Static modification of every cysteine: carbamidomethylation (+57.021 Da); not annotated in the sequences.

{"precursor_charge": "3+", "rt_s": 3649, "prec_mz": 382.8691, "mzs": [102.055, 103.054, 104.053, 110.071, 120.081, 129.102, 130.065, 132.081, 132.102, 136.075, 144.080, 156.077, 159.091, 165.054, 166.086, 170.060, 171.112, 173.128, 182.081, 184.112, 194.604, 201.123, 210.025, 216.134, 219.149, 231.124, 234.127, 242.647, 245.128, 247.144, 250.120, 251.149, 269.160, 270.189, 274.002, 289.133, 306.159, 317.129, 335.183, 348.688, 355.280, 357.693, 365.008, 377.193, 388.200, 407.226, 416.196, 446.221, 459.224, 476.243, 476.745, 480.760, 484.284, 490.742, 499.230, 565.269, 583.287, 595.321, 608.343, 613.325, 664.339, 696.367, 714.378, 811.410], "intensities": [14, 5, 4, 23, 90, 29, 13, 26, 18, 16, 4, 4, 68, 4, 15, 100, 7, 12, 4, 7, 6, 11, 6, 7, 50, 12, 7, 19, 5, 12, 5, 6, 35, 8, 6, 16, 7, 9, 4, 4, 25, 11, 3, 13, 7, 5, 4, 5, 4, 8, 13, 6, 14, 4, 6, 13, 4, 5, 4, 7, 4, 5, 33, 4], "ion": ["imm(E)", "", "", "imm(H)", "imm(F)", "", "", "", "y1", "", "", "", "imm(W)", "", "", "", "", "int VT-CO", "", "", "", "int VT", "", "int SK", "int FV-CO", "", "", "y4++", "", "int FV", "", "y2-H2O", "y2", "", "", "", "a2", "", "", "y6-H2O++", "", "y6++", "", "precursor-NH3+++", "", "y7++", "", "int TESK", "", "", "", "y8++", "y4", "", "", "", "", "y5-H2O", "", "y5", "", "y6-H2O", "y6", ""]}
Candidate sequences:
* WFVTESKHL, probability 99%
PTMs: none | Molecular formula: C55H79N13O14 | Mass error: -1.3 ppm | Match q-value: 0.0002 | Protein's organism: Homo sapiens

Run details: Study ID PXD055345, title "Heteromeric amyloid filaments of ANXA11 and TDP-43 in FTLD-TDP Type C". The biological source of the sample is Homo sapiens. Proteins were proteolysed with chymotrypsin. Measured on Q Exactive Plus (HCD).